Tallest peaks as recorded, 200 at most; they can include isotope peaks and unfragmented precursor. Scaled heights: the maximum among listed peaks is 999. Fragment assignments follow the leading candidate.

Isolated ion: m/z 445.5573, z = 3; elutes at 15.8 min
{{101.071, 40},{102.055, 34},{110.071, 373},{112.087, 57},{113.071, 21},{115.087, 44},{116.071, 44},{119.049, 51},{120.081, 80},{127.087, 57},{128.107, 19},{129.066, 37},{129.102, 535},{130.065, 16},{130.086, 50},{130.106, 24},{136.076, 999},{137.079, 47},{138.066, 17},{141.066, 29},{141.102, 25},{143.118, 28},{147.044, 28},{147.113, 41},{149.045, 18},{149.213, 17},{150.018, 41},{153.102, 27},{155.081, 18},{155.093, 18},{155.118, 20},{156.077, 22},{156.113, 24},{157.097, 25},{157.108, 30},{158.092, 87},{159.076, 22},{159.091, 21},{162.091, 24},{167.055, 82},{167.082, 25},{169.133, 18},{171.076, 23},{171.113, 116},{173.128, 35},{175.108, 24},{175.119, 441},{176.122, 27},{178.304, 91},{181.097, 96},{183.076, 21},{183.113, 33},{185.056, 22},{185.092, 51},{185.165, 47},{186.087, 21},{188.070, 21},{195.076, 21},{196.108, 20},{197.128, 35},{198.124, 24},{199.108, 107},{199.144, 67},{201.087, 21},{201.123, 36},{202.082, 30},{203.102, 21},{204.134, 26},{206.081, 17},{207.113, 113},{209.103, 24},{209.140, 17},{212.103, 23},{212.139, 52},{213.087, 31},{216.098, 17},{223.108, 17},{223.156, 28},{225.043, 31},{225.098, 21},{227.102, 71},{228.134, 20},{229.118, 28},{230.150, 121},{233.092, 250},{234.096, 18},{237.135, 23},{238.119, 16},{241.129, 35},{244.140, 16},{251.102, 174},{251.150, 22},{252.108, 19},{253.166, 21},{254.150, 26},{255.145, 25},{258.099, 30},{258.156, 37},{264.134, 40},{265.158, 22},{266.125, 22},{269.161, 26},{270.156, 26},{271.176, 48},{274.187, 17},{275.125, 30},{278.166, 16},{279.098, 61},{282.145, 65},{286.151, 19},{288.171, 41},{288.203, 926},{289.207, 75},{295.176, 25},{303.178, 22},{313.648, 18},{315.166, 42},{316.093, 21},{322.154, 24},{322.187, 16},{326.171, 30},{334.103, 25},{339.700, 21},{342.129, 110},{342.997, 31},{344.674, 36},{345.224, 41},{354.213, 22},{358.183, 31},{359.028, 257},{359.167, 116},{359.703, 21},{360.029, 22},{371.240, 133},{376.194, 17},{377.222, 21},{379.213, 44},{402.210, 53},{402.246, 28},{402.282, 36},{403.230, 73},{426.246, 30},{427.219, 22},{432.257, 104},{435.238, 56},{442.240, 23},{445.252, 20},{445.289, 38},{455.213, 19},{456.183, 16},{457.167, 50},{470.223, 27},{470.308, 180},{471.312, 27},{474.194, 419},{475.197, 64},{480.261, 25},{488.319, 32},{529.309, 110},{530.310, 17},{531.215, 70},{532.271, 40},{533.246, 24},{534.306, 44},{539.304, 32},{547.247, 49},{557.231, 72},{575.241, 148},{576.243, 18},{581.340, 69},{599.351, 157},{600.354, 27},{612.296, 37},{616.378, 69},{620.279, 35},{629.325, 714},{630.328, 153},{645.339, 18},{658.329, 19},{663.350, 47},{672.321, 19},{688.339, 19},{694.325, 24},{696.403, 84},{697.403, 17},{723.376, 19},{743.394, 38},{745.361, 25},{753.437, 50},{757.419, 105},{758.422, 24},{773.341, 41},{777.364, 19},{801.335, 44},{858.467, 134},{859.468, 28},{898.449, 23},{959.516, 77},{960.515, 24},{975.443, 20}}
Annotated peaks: 136.076 is Y immonium | 288.203 is y2 | 629.325 is y5 | 175.119 is y1 | 251.102 is a2 | 630.328 is y5 M+1 | 858.467 is y7 | 342.129 is int(PED) | 757.419 is y6 | 158.092 is y1-NH3 | 959.516 is y8 | 289.207 is y2 M+1 | 403.230 is y3 | 279.098 is b2 | 112.087 is R-NH3 immonium | 271.176 is y2-NH3 | 137.079 is Y immonium M+1 | 379.213 is y6^2+ | 315.166 is y5^2+ | 532.271 is y4 | 612.296 is y5-NH3 | 102.055 is E immonium | 157.108 is y1-H2O | 859.468 is y7 M+1 | 470.223 is int(KPED) | 176.122 is y1 M+1 | 480.261 is y8^2+ | 758.422 is y6 M+1 | 960.515 is y8 M+1 | 455.213 is int(PEDI) | 252.108 is a2 M+1
Best match: YDPTTKPEDIR 99%
PTMs: none
Precursor mass error: -1.0 ppm
Cleavages seen: 9 of 10
Organism: Scylla paramamosain
Likely interfering peptide: RSDDTPEVLM(ox)R, 3+, precursor 445.55. Ions: 244.140 is b2 | 322.154 is y2 | 359.167 is b3 | 435.238 is y3 | 474.194 is b4 | 534.306 is y4 | 575.241 is b5 | 663.350 is y5 | 801.335 is b7

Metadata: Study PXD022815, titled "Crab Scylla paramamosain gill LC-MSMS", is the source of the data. Species of origin: Scylla paramamosain. The peptides come from proteins digested with trypsin. These are HCD spectra acquired on Orbitrap Fusion Lumos.